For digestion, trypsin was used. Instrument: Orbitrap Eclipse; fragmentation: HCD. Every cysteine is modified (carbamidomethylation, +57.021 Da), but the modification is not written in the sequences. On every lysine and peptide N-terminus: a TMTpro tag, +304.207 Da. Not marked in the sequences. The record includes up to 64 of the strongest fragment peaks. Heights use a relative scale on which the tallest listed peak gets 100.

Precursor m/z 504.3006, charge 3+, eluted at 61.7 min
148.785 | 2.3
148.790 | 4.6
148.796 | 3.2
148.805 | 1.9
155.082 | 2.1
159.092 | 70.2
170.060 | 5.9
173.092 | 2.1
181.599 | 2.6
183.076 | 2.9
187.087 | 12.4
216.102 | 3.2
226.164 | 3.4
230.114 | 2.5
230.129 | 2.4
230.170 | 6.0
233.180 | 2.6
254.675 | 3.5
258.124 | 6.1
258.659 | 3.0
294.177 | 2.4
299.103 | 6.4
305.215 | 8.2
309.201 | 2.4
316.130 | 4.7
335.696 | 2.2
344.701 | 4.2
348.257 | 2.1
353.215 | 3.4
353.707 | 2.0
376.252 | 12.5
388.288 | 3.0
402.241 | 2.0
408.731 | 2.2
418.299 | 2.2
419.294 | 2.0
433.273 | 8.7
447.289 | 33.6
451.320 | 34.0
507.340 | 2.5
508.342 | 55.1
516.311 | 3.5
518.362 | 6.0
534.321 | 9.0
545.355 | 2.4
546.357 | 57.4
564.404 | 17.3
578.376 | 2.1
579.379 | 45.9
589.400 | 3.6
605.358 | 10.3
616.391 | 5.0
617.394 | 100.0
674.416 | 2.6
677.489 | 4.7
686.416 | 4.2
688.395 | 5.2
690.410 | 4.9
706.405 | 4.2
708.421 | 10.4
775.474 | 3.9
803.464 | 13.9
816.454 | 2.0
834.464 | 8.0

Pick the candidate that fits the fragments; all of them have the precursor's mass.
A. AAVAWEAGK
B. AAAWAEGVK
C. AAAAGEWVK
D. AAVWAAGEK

AAVAWEAGK, choice A. Matches (b and y ions) = 10 for A, 4 for B, 5 for C and 7 for D.

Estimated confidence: almost certain
Assigned peaks: Imm-W 159.092, y1²⁺ 226.164, internal AW-CO 230.129, y2²⁺ 254.675, internal AW 258.124, tag ion 305.215, internal WE 316.130, a1 348.257, b1 376.252, a2 419.294, b2 447.289, y1 451.320, y2 508.342, a3 518.362, b3 546.357, y3 579.379, a4 589.400, b4 617.394, y4-H2O 690.410, y4 708.421